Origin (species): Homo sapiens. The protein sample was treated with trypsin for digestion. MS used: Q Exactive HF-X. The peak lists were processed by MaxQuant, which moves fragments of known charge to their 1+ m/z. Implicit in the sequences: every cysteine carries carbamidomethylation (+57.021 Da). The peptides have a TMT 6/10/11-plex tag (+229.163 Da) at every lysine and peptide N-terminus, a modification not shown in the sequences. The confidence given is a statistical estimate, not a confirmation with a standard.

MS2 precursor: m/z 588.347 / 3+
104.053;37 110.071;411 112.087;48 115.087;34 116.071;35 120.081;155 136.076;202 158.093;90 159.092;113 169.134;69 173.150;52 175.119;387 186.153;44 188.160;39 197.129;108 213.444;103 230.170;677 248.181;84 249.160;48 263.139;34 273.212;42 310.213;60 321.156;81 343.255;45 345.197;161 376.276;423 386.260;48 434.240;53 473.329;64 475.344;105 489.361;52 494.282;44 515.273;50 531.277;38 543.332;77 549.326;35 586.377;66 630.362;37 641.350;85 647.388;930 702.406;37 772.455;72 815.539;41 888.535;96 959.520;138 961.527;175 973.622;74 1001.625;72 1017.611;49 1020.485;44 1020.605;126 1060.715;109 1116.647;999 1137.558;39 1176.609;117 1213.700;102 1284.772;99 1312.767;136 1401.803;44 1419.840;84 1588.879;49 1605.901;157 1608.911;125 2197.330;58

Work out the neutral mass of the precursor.
Applying (m/z − 1.00728) × 3 yields 1762.019 Da.

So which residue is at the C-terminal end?
R (arginine).

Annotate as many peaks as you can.
y1 +R 175.12
y5 647.39
b1 +D 345.20
b2 +W 531.28
b3 +K 888.54
b4 +L 1001.63
b5 +D 1116.65
b6 +P 1213.70
b7 +V 1312.77
y1-NH3 158.09
y2-NH3 321.16
y3-NH3 434.24
y5-NH3 630.36
y9-NH3 1401.80
a4 973.62
a7 1284.77
internal PV-CO 169.13
internal PV 197.13
internal PVL 310.21
internal KLD 586.38
internal WKLD 772.46
imm(R-NH3) 112.09
imm(Y) 136.08
imm(W) 159.09
whole tag 230.17

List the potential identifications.
DWKLDPVLYR
How sure: 99%